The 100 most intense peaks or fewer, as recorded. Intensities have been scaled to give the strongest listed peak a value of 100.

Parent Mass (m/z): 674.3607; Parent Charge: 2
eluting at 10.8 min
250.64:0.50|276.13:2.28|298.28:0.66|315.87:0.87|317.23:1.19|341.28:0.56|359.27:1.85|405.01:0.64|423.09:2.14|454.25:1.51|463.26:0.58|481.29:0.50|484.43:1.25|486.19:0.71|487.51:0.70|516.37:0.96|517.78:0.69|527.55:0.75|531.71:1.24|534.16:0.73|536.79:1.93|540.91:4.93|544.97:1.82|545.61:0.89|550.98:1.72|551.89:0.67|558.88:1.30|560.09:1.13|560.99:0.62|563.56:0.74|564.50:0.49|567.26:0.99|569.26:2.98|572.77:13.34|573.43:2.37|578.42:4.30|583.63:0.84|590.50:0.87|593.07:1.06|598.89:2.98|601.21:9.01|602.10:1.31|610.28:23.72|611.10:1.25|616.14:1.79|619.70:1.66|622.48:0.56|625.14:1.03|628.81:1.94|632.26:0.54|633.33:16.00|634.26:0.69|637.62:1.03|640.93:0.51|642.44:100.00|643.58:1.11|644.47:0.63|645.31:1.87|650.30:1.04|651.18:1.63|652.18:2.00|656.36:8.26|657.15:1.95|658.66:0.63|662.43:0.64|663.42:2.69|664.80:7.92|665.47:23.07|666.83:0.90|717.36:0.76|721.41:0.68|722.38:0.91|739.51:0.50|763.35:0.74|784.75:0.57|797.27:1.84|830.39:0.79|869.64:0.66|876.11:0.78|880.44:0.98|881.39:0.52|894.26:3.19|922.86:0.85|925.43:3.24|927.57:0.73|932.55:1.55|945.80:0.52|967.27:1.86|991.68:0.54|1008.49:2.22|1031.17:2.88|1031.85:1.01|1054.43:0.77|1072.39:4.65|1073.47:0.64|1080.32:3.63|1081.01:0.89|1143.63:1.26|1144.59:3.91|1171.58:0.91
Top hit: M[Oxidation]KM[Oxidation]KETLHLGK
Confidence: high
Modified residues: oxidation on M1 and oxidation on M3; Precursor error: +1.3 ppm; Share of listed intensity explained: 22%; Bonds covered: 5 of 10; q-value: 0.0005; Source protein: Isoleucine--tRNA ligase (ileS, A0A2T5IR36); Position in protein: 1-11; Protein's organism: Trichococcus patagoniensis
Ion assignments:
- y8, 925.43
- y9 +M[Oxidation], 1072.39
- b2 +M[Oxidation]K, 276.13
- b3 +M[Oxidation], 423.09
- b7, 894.26
- b8 +H, 1031.17
- b9 +L, 1144.59
- b9++, 572.77
- a5, 652.18
- b10++ or y10++, 601.21
- precursor-H2O++, 665.47
- y9 M+1, 1073.47

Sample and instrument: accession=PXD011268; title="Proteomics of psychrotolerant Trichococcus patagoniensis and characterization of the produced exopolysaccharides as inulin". The specimen is from Trichococcus patagoniensis. Proteins were proteolysed with trypsin. Instrument: LTQ Orbitrap, CID. Fragment m/z values are accurate only to about 0.5.